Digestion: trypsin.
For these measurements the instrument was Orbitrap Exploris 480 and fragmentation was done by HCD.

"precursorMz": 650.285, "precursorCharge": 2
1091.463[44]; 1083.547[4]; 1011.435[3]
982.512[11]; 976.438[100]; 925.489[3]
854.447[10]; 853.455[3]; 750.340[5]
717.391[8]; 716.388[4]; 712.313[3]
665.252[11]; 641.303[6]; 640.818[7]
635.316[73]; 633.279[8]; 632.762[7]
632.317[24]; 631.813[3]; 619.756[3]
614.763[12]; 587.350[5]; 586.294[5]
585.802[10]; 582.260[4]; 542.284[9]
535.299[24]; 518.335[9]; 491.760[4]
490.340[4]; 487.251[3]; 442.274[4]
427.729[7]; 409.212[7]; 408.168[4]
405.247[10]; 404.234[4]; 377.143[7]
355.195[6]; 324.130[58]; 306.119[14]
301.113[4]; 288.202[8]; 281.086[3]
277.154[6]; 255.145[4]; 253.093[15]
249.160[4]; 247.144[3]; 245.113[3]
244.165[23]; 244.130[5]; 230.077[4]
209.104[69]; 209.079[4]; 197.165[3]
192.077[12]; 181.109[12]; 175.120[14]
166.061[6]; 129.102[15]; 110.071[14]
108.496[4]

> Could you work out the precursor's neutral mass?
The m/z less the proton mass (1.00728), all multiplied by 2, is 1298.555 Da.

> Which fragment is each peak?
175.12 y1 +R; 635.32 y5; 750.34 y6 +D; 976.44 y8 +PE; 1091.46 y9 +D; 614.76 y10²⁺ +H; 209.10 b2 +AH; 324.13 b3 +D; 665.25 b6 +PED; 306.12 b3-H2O; 181.11 a2; 253.09 int(HD); 110.07 immonium H

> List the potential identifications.
AHDPEDPEFSR (prob. 99%)